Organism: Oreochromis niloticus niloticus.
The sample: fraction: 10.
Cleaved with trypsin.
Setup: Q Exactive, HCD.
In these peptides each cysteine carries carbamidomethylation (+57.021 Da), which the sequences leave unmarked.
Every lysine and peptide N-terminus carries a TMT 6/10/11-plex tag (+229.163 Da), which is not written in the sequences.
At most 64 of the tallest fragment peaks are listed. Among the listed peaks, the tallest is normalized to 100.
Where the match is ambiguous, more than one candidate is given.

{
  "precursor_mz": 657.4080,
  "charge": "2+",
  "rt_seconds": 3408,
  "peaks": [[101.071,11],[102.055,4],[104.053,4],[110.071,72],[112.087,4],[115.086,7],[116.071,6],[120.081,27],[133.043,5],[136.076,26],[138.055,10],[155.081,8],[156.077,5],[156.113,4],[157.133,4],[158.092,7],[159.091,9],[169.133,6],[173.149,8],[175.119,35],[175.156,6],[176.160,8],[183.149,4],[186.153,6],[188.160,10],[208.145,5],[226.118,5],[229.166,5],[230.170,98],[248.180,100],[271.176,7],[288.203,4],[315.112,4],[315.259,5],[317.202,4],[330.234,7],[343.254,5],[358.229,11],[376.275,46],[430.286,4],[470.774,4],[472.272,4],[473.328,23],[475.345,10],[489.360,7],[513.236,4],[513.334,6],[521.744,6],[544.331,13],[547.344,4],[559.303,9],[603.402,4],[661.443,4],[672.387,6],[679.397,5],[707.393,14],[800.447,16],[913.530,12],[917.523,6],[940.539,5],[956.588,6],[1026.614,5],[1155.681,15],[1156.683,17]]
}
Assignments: y1 at 175.119; y2 at 288.203; y8 at 956.588; b1 at 358.229; b2 at 472.272; b3 at 559.303; b4 at 672.387; b5 at 800.447; b6 at 913.530; b7 at 1026.614; y1-NH3 at 158.092; y2-NH3 at 271.176; a1 at 330.234; imm(Q) at 101.071; imm(R-NH3) at 112.087; intact tag at 230.170
Best hit: QNSLQLIIR [high]
Elemental formula: C55[13C]4H105N16[15N]O16; Calculated mass: 1312.8030 Da; Mass error: -1.2 ppm; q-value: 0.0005; Species: Oreochromis niloticus